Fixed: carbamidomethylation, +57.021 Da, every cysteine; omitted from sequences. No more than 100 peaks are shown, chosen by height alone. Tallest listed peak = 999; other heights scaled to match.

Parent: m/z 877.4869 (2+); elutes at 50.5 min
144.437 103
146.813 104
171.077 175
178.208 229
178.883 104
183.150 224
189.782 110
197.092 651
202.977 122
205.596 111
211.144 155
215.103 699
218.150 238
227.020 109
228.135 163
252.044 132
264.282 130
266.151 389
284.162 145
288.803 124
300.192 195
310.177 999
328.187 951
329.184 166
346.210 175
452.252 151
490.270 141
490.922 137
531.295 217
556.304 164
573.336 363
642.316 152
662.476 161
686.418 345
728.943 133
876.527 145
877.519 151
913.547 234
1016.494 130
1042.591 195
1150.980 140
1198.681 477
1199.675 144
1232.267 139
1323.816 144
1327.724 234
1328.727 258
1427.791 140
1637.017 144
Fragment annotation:
| m/z | ion |
|---|---|
| 218.150 | y2+ +AK |
| 346.210 | y3+ +Q |
| 573.336 | y5+ +NL |
| 686.418 | y6+ +L |
| 913.547 | y8+ +NI |
| 1042.591 | y9+ +E |
| 1198.681 | y11+ +GV |
| 1327.724 | y12+ +E |
| 215.103 | b2+ +[+26.0157]-TS |
| 328.187 | b3+ +L |
| 556.304 | b5+ +VE |
| 329.184 | y3-NH3+ |
| 197.092 | b2-H2O+ |
| 310.177 | b3-H2O+ |
| 300.192 | a3+ |
| 228.135 | NI internal |
| 1199.675 | y11+ 13C |
| 1328.727 | y12+ 13C |
Candidate: [+26.0157]-TSLVEGVENILNLQAK, probability 85%
Calculated mass: 1752.9622 Da
Cleavages seen: 10 of 15
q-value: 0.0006
Species: Flavobacterium johnsoniae
Stretches of unproven order: T1-S2, G6-V7, N9-I10, N12-L13, A15-K16

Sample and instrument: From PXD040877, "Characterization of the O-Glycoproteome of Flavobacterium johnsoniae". Species sampled: Flavobacterium johnsoniae UW101. Sample conditions: strain: UW101; extract: SDS-PAGE gel bands, trypsin digest. The protease used was trypsin. Instrument for these spectra: Orbitrap Fusion Lumos.